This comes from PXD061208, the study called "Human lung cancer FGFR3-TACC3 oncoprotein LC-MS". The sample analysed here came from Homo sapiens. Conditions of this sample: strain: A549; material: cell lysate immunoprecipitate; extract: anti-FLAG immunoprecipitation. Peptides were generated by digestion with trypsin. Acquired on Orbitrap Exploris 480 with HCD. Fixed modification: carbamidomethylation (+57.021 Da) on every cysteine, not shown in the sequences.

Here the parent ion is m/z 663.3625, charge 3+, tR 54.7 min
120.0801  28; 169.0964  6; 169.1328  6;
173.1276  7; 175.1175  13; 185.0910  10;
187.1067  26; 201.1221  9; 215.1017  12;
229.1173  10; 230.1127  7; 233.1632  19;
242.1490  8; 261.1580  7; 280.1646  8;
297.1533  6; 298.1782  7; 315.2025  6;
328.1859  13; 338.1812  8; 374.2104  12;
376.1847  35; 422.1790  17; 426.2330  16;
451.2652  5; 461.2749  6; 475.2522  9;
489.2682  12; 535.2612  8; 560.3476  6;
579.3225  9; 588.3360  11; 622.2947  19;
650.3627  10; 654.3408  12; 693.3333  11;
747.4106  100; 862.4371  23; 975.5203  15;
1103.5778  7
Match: FLDLVPSLQLDPAQIYR
Match confidence: 99%
Also possible: n/a
Mods: none | Precursor mass error: -6.1 ppm | Measured neutral mass: 1987.066 Da | Order not fixed by the main ion series: F1-L2, P6-L8
Annotated peaks:
| m/z | ion |
|---|---|
| 120.08 | F immonium |
| 169.10 | PA internal |
| 173.13 | SL-CO internal |
| 175.12 | y1 |
| 185.09 | PS internal |
| 201.12 | SL internal |
| 229.12 | LD internal |
| 233.16 | a2 |
| 242.15 | LQ internal |
| 261.16 | b2 |
| 297.15 | PAQ internal |
| 328.19 | DLV internal |
| 338.18 | y2 |
| 374.21 | y6++ |
| 376.18 | b3 |
| 426.23 | PSLQ internal |
| 451.27 | y3 |
| 461.27 | a4 |
| 489.27 | b4 |
| 579.32 | y4 |
| 588.34 | b5 |
| 650.36 | y5 |
| 654.34 | PSLQLD internal |
| 747.41 | y6 |
| 862.44 | y7 |
| 975.52 | y8 |
| 1103.58 | y9 |